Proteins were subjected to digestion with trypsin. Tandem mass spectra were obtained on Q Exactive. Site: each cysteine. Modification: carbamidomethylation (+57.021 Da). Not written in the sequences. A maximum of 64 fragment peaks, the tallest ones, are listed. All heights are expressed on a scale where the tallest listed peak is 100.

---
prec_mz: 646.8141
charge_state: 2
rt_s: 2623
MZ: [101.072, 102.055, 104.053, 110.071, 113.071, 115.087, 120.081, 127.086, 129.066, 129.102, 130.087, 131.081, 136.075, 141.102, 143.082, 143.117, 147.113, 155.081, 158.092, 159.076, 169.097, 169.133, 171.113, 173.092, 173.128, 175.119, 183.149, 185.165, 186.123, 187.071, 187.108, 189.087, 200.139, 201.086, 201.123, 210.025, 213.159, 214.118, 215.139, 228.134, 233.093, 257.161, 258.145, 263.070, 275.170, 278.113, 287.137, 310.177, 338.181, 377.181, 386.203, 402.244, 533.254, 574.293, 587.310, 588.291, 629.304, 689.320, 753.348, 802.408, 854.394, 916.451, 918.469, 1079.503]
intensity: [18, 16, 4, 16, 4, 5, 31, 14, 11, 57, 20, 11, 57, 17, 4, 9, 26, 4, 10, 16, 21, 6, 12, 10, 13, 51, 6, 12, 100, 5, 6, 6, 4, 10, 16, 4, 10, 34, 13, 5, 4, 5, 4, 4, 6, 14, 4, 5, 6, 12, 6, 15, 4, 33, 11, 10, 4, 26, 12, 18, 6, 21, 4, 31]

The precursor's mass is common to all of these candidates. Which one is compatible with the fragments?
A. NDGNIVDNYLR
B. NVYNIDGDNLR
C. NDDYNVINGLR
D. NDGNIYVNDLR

(B)
Tally of matched b and y ions: 1 for A, 9 for B, 1 for C and 1 for D.

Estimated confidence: firm
Ion assignments: immonium Y = 136.075 | y1-NH3 = 158.092 | y1 = 175.119 | a2 = 186.123 | internal-NI-CO = 200.139 | b2 = 214.118 | internal-NI = 228.134 | internal-YN = 278.113 | b3 = 377.181 | y3 = 402.244 | y5 = 574.293 | y6 = 689.320 | y7 = 802.408 | y8 = 916.451 | y9 = 1079.503